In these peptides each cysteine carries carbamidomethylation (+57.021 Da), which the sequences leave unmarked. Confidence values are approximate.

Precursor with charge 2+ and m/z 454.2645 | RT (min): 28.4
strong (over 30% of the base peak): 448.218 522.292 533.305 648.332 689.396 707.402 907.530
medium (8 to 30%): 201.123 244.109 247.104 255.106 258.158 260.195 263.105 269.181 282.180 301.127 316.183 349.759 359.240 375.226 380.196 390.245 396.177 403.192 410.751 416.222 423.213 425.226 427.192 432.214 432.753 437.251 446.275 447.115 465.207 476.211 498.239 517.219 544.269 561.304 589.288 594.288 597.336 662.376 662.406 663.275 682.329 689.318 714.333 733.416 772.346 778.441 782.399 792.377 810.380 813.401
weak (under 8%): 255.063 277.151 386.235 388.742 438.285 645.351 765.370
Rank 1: LGSKFDIK (40%) / LSGKFDIK (35%)
The order of two neighbouring residues is in doubt.
Precursor neutral mass: 906.514 Da
Peaks accounted for, taking the likeliest candidate:
- 260.195: y2
- 375.226: y3
- 386.235: b4
- 522.292: y4
- 533.305: b5
- 648.332: b6

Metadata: Sample species: Caulobacter vibrioides NA1000. Sample details: strain: NA1000; material: whole cells. The proteins underwent trypsin digestion. Measured on timsTOF Pro.